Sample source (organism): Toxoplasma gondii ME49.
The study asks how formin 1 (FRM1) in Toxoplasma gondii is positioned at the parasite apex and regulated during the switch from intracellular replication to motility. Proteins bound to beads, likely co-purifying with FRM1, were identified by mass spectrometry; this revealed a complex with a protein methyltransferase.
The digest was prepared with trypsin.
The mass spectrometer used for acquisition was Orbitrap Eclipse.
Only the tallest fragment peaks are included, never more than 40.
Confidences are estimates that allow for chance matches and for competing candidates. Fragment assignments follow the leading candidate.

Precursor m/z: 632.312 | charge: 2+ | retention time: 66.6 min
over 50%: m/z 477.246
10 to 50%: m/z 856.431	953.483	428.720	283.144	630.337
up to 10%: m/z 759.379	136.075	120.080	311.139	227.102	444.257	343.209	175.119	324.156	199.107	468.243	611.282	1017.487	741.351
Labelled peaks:
ion	m/z
F immonium	120.080
Y immonium	136.075
y(1)	175.119
int(TP)	199.107
int(PE)	227.102
a(2)	283.144
b(2)	311.139
int(PPE)	324.156
y(3)	343.209
y(7)²⁺	428.720
y(4)	444.257
y(8)-H2O²⁺	468.243
y(8)²⁺	477.246
int(PPEWT)	611.282
y(5)	630.337
y(6)	759.379
y(7)	856.431
y(8)	953.483
Peptide: YFPPEWTPAR (firm, 99%)
Modified residues: none | Elemental formula: C62H82N14O15 | Calculated monoisotopic mass: 1262.6084 Da | Intensity explained: 99% | Bonds covered: 7 of 9 | Observed mass: 1262.609 Da